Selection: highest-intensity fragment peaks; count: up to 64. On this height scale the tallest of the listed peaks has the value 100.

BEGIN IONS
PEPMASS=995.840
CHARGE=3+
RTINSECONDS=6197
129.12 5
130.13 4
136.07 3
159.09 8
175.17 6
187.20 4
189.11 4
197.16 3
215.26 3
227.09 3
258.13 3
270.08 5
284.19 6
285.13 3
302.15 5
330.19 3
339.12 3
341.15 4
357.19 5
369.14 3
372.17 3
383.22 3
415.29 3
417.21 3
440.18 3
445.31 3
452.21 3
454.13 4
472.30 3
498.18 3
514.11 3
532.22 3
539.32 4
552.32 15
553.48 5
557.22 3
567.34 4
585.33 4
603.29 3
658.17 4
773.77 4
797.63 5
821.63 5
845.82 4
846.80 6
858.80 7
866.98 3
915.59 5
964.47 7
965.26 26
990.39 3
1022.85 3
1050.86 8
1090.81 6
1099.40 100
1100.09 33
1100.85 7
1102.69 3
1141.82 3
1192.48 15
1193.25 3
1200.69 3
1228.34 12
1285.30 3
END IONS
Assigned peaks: {"175.17": "y1", "552.32": "y4", "1050.86": "y20^2", "1099.40": "y21^2", "1192.48": "y22^2", "1285.30": "y24^2", "189.11": "b2", "302.15": "b3", "417.21": "b4", "532.22": "b5", "603.29": "b6", "284.19": "b3-18", "585.33": "b6-18", "136.07": "imm Y", "159.09": "imm W", "553.48": "y4 M+1"}
Peptide candidates:
#1 STLDDAWPGDVIGLANAQALRPGDTLYR, probability 99%
Calculated mass: 2984.4992 Da | Explained intensity: 44% | Taxon: Mycolicibacterium smegmatis | Measured neutral mass: 2984.498 Da

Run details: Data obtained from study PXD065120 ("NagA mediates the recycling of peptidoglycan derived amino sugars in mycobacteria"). The analysed material came from Mycolicibacterium smegmatis. Recorded for this sample: material: whole cells; medium: Middlebrook 7H9; time: mid-exponential phase (OD600 0.8); genotype: nagA deletion mutant. Enzymatic digestion was performed using trypsin. The data come from Orbitrap Fusion. MS2 resolution: low (0.5 m/z tolerance).